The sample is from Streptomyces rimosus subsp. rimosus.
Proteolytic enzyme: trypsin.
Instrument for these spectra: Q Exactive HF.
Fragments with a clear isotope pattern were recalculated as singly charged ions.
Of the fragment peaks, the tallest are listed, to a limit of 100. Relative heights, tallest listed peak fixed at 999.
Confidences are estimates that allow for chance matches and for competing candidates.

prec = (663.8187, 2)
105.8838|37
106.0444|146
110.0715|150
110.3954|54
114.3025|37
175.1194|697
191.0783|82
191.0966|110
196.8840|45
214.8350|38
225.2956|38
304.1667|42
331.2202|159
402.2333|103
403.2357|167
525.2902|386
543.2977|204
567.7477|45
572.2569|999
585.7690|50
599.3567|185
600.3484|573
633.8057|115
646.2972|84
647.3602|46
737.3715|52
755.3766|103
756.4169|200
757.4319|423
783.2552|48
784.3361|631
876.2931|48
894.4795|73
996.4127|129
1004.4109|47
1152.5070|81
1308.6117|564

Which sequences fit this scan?
RYHDPDPDRR, secure

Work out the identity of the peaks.
110.0715 = Imm-H | 175.1194 = y1 | 331.2202 = y2 | 525.2902 = y4-H2O | 543.2977 = y4 | 567.7477 = b9-H2O 2+ | 572.2569 = b4 | 585.7690 = y9 2+ | 737.3715 = y6-H2O | 755.3766 = y6 | 784.3361 = b6 | 996.4127 = b8 | 1152.5070 = b9